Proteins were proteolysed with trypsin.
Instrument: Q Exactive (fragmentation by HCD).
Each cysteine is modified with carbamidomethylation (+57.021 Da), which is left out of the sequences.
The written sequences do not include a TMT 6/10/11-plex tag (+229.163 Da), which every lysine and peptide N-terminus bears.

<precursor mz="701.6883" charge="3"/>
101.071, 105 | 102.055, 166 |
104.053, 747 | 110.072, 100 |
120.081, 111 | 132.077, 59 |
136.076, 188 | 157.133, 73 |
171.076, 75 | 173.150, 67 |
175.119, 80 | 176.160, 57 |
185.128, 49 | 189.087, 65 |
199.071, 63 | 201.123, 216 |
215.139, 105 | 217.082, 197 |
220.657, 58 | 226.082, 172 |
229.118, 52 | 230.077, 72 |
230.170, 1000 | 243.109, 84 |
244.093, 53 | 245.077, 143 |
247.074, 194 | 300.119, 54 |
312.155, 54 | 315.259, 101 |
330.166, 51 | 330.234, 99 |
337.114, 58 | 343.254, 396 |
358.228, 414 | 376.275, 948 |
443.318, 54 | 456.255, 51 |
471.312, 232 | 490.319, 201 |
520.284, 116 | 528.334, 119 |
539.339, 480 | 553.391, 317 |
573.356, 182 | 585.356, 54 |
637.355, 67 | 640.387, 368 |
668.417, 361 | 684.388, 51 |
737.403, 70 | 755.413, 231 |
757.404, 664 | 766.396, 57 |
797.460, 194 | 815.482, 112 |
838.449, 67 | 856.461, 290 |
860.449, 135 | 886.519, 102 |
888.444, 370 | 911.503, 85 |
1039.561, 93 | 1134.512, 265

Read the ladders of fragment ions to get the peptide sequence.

The neutral mass calculated from the precursor m/z 701.6883 and charge 3+ is 2102.043 Da.

y ladder, read from the C-terminal end, beginning with water plus a proton (19.018):
y1 376.275: +357.257 = K(+229.16)
y2 539.339: +163.064 = Y
y3 640.387: +101.048 = T
y4 755.413: +115.026 = D
y5 856.461: +101.048 = T
Last y -> MH+ (whole peptide): 1246.59 = an unassigned stretch

Take a proton (1.007) as the start and read the b series from the N-terminus:
b1 358.228: +357.221 = Q with the terminal +229.16
b2 471.312: +113.084 = L/I
b3 528.334: +57.022 = G
b4 585.356: +57.022 = G
b6 757.404: +172.048 = a gap that fits D + G (order open)
b7 888.444: +131.040 = M
b9 1134.512: +246.068 = a gap that fits D + M (order open)

b 1134.512 plus y 856.461 differs from the neutral mass plus two protons by 113.08 = L/I

That gives QLGG<172.048>M<246.068>LTDTYK; these steps do not settle the rest. Each L may be isoleucine.

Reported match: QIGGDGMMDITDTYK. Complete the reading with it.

172.048 Da is DG, whose residues add up to 172.048.
246.068 Da is MD, whose residues add up to 246.067.
The peptide's calculated mass is 2102.043 Da.

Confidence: 99%
Matched peaks:
whole tag: 230.17
y1: 376.28
immonium M: 104.05
b6: 757.40
y2: 539.34
b1: 358.23
b7: 888.44
y3: 640.39
y5: 856.46
b9: 1134.51
b2: 471.31
y4: 755.41
internal-DI-CO: 201.12
internal-TD: 217.08
internal-MD: 247.07
immonium Y: 136.08
a7: 860.45
b3: 528.33
internal-IT: 215.14
immonium Q: 101.07
a1: 330.23
internal-GGD: 230.08
y4-H2O: 737.40
y5-H2O: 838.45
internal-TD-CO: 189.09
internal-TD-H2O: 199.07
b4: 585.36
internal-DIT-H2O: 312.16
a2: 443.32
internal-DI: 229.12
internal-DIT: 330.17